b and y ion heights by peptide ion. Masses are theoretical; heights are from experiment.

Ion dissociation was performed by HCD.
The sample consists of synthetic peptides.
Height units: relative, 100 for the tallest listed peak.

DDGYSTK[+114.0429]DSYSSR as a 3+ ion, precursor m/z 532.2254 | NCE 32
175.119	9	y1+
231.061	47	b2+
256.627	2	y4++
262.151	11	y2+
288.083	35	b3+
349.183	62	y3+
451.146	5	b4+
478.725	24	y7++
512.246	45	y4+
529.249	26	y8++
538.178	2	b5+
572.765	29	y9++
599.278	60	y5+
654.297	8	y10++
682.807	8	y11++
714.305	100	y6+
740.321	1	y12++
956.443	20	y7+
1057.491	11	y8+
1144.523	12	y9+

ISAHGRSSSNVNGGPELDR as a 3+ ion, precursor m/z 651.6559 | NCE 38
175.119	81	y1+
201.123	18	b2+
290.146	12	y2+
315.166	23	y5++
343.677	3	y6++
403.230	35	y3+
409.219	6	b4+
499.244	59	b10++
532.273	15	y4+
548.778	4	b11++
629.325	54	y5+
634.311	5	b13++
686.347	30	y6+
743.368	100	y7+
744.363	34	y14++
772.874	47	y15++
841.404	28	y16++
857.411	100	y8+
876.922	25	y17++
883.438	4	b9+
920.438	49	y18++
956.480	11	y9+
997.481	59	b10+

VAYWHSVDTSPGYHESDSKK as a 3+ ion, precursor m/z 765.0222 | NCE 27
147.113	31	y1+
171.113	12	b2+
275.208	2	y2+
334.176	30	b3+
362.240	34	y3+
415.704	14	y7++
497.235	3	y8++
520.255	9	b4+
525.746	3	y9++
564.299	10	y5+
574.273	100	y10++
617.789	10	y11++
657.314	26	b5+
668.312	37	y12++
693.341	22	y6+
725.826	12	y13++
732.333	27	b13++
744.346	11	b6+
775.360	16	y14++
800.863	7	b14++
818.876	68	y15++
830.400	22	y7+
843.415	7	b7+
865.384	5	b15++
887.406	80	y16++
958.442	19	b8+
966.413	30	b17++
980.445	24	y17++
993.464	4	y8+
1009.929	5	b18++
1050.485	10	y9+
1059.489	6	b9+
1061.977	12	y18++
1073.977	23	b19++
1097.495	5	y19++
1146.521	14	b10+
1147.538	55	y10+
1234.570	3	y11+
1300.596	3	b12+
1450.645	3	y13+
1463.659	6	b13+

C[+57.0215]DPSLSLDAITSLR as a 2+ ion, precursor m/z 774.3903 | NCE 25
175.119	2	y1+
276.065	23	b2+
373.118	3	b3+
375.235	4	y3+
460.150	5	b4+
476.283	10	y4+
573.234	10	b5+
589.367	4	y5+
636.862	100	y12++
660.266	5	b6+
660.404	7	y6+
694.375	2	y13++
773.350	3	b7+
775.431	16	y7+
888.515	13	y8+
959.414	2	b9+
975.547	41	y9+
1072.498	2	b10+
1088.631	9	y10+
1175.663	7	y11+
1272.716	30	y12+

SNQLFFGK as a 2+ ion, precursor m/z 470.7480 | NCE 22
147.113	7	y1+
202.082	61	b2+
204.134	46	y2+
330.141	32	b3+
351.203	57	y3+
370.211	14	y6++
427.232	13	y7++
443.225	19	b4+
498.271	94	y4+
590.293	8	b5+
611.355	81	y5+
737.362	6	b6+
739.414	100	y6+
853.457	4	y7+

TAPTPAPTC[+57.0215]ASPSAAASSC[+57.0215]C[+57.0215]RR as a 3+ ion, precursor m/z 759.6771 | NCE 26
173.092	3	b2+
270.145	3	b3+
371.193	4	b4+
539.282	2	b6+
690.809	3	y13++
770.824	2	y14++
821.348	4	y15++
869.875	56	y16++
905.393	10	y17++
953.919	100	y18++
1004.443	12	y19++
1052.970	21	y20++